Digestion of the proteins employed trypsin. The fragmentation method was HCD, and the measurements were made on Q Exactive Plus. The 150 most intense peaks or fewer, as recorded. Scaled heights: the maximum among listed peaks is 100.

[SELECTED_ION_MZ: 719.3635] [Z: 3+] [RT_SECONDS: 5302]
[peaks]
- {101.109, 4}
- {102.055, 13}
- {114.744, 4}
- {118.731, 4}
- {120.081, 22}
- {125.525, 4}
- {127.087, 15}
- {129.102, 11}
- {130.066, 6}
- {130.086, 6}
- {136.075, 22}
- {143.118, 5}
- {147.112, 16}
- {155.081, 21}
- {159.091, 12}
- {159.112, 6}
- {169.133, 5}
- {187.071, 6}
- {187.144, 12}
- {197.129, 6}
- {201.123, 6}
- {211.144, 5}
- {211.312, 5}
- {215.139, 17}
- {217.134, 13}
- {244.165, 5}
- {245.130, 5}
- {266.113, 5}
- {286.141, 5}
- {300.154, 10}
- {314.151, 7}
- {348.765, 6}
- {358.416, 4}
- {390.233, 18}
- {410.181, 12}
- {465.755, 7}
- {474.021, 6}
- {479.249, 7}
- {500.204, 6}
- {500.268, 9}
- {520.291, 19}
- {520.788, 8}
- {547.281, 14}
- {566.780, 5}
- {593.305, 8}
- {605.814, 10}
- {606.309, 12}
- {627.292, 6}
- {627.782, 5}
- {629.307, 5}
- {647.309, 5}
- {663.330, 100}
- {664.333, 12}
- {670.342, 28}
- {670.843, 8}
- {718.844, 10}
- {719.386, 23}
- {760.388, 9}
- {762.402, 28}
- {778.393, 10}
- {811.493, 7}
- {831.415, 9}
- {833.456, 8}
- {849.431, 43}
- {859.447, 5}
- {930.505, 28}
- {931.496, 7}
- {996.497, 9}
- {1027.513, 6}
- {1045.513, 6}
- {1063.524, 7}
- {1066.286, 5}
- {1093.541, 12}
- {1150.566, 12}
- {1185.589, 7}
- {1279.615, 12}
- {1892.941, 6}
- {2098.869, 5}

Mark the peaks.
102.055: immonium E
120.081: immonium F
127.087: GP-CO internal
129.102: y1-H2O
130.086: y1-NH3
136.075: immonium Y
147.112: y1
155.081: GP internal
187.071: DA internal
187.144: a2
197.129: b2-H2O
215.139: b2
217.134: PF-CO internal
245.130: PF internal
286.141: DAV internal
300.154: LDA internal
390.233: y4
479.249: b4
547.281: y11++
566.780: y12-H2O++
606.309: y6
663.330: y7
664.333: y7 isotope
760.388: b7-H2O
762.402: y8
778.393: b7
831.415: y9-H2O
849.431: y9
859.447: b8-H2O
996.497: y10
1045.513: b10-H2O
1063.524: b10
1093.541: y11
1150.566: y12
1279.615: y13

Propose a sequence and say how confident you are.
1. LTYTLDAVEGPFSVGTDGSVK, high, 99%